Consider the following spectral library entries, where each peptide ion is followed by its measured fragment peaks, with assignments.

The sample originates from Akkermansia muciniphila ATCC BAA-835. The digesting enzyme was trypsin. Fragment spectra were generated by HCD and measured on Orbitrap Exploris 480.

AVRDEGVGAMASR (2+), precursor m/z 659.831
104.05 12 [Imm-M]
112.09 15 [Imm-R-NH3]
115.09 9
129.10 42
136.06 88
143.12 35 [a2]
147.11 13
158.09 15 [y1-NH3]
171.11 20 [b2]
175.12 88 [y1]
187.14 33
245.12 24 [y2-NH3]
301.11 23
316.16 15 [y3-NH3]
327.21 16 [b3]
345.22 19
348.07 58
359.24 82
386.21 20
414.20 17
415.18 13
442.24 27 [b4]
456.72 36
486.24 18
513.79 18
553.29 29
566.26 19 [y11-NH3 2+]
571.29 29 [b5]
574.78 12 [y11 2+]
592.29 40 [y6]
608.29 11
638.82 11
641.34 12
642.32 100
643.31 28
650.82 55 [prec-H2O 2+]
722.32 12
727.37 10 [b7]
748.38 61 [y8]
784.41 11 [b8]
793.36 10
855.43 39 [b9]
863.43 17
877.42 47 [y9]
912.44 54
958.47 10
971.47 25
974.44 14 [y10-H2O]
986.47 26 [b10]
991.52 13
992.44 59 [y10]
1026.58 18
1057.51 22 [b11]
1105.57 30
1116.54 10 [a12]
1124.44 23
1125.46 20
1126.51 11
1131.51 28 [y11-NH3]
1132.53 11
1144.55 26 [b12]
1148.48 9
1162.56 16
1183.49 10
ID confidence: almost certain, 99%

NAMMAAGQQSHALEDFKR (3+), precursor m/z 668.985
101.07 4 [Imm-Q]
104.05 48 [Imm-M]
110.07 4 [Imm-H]
113.07 4
129.10 6
141.07 12
158.09 59 [a2]
175.09 6 [int. AM-CO]
175.12 21 [y1]
186.09 56 [b2]
203.09 7 [int. AM]
235.09 8 [int. MM-CO]
257.12 5 [int. QQ]
258.09 4
263.09 6 [int. MM]
289.14 7 [a3]
299.12 3 [b3-H2O]
300.10 8 [b3-NH3]
317.13 60 [b3]
334.13 7 [int. AMM]
388.17 4
443.22 5
448.17 5 [b4]
450.28 23 [y3]
499.25 4
508.27 5 [y8 2+]
519.20 4 [b5]
551.79 4 [y9 2+]
565.31 9 [y4]
606.81 3 [y10-H2O 2+]
607.30 6 [y10-NH3 2+]
609.27 4
615.81 6 [y10 2+]
634.30 4
651.35 4
660.34 4
670.84 4 [y11-H2O 2+]
671.34 6 [y11-H2O 2+ M+1]
679.84 5 [y11 2+]
680.32 6
694.35 11 [y5]
699.84 5 [y12-NH3 2+]
708.36 47 [y12 2+]
735.36 7 [y13-NH3 2+]
743.87 73 [y13 2+]
751.35 4
770.39 4 [y14-H2O 2+]
770.88 10 [y14-NH3 2+]
779.39 100 [y14 2+]
807.44 18 [y6]
835.91 5 [y15-H2O 2+]
836.40 12 [y15-NH3 2+]
844.91 100 [y15 2+]
878.47 24 [y7]
901.93 6 [y16-NH3 2+]
902.92 4
910.44 51 [y16 2+]
945.95 4 [y17 2+]
950.94 13
1015.53 17 [y8]
1102.56 22 [y9]
1108.50 4
1230.62 11 [y10]
1415.70 5 [y12]
ID confidence: almost certain, 99%

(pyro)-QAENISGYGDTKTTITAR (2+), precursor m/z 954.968
106.11 8
106.17 12
106.22 6
129.10 12
175.12 17 [y1]
183.08 6 [b2]
200.14 5
226.08 7 [int. EN-H2O]
244.09 18 [int. EN]
246.16 7 [y2]
312.12 17 [b3]
347.20 28 [y3]
381.14 13
398.17 21 [a4]
408.15 6 [b4-H2O]
426.16 83 [b4]
460.29 11 [y4]
480.17 5
494.23 24
511.25 37 [a5]
532.29 6 [y10 2+]
539.25 100 [b5]
561.33 17 [y5]
608.27 9 [b6-H2O]
609.25 15 [b6-NH3]
613.82 8 [y11 2+]
626.28 23 [b6]
642.33 23 [y12 2+]
662.38 32 [y6]
665.29 12 [b7-H2O]
683.30 6 [b7]
685.85 47 [y13 2+]
708.41 12
742.39 15 [y14 2+]
742.89 17 [y14 2+ M+1]
790.48 12 [y7]
799.42 13 [y15 2+]
836.50 10
848.89 6
863.94 5 [y16 2+]
876.97 7
877.46 5
891.53 48 [y8]
923.69 5
923.93 9
932.98 5
933.46 7
935.57 5
937.45 12
938.47 6
945.97 24 [prec-H2O 2+]
946.47 53 [prec-H2O 2+ M+1]
947.46 9
951.45 11
951.70 9
962.42 5
1006.56 15 [y9]
1063.58 69 [y10]
1226.63 24 [y11]
1283.66 58 [y12]
1352.68 6 [y13-H2O]
1353.69 7
1370.69 98 [y13]
1483.77 5 [y14]
ID confidence: almost certain, 99%